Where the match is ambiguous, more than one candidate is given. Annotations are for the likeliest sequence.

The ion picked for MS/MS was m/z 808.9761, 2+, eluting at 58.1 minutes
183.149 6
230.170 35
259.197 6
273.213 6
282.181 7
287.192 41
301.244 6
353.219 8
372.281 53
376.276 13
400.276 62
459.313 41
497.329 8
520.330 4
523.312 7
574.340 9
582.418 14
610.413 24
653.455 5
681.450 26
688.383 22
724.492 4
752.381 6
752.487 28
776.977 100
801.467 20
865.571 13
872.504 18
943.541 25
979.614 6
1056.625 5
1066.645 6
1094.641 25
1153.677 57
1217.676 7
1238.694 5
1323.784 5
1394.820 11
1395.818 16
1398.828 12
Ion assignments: y1 376.276, y2 523.312, y4 752.381, y9 1217.676, b1 287.192, b2 400.276, b3 497.329, b4 610.413, b5 681.450, b6 752.487, b7 865.571, b8 979.614, b9 1094.641, y2-CH4SO 459.313, y3-CH4SO 574.340, y4-CH4SO 688.383, y5-CH4SO 801.467, y6-CH4SO 872.504, y7-CH4SO 943.541, y8-CH4SO 1056.625, y9-CH4SO 1153.677, a1 259.197, a2 372.281, a4 582.418, a5 653.455, a6 724.492, a9 1066.645, parent-CH4SO²⁺ 776.977, int. PIA 282.181, int. PIAA 353.219, whole tag 230.170
Candidate: [TMT6plex]-GLPIAAINDM[Oxidation]K[TMT6plex]
Reliability: almost certain
Modified residues: a TMT 6/10/11-plex tag on the N-terminus, oxidation on M10 and a TMT 6/10/11-plex tag on K11; Elemental formula: C66[13C]8H127N15[15N]2O20S; Mass error: +0.2 ppm; Matched intensity: 91%; Backbone bonds with an ion: 10 of 10; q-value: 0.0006; Organism: Mus musculus; Neutral mass: 1615.938 Da; Specificity: one end was not made by the enzyme

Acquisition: The specimen is from Mus musculus. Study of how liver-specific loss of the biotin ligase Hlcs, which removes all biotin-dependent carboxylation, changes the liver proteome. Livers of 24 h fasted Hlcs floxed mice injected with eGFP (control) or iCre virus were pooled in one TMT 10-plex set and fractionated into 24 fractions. The sample: run type: fraction series; material: liver; genotype: Hlcs floxed; time: 24 h fasted; tmt mix: eGFP-injected control and iCre-injected Hlcs liver knockout; fraction: 10. The proteins had been digested by trypsin. Instrument: Orbitrap Fusion Lumos, HCD.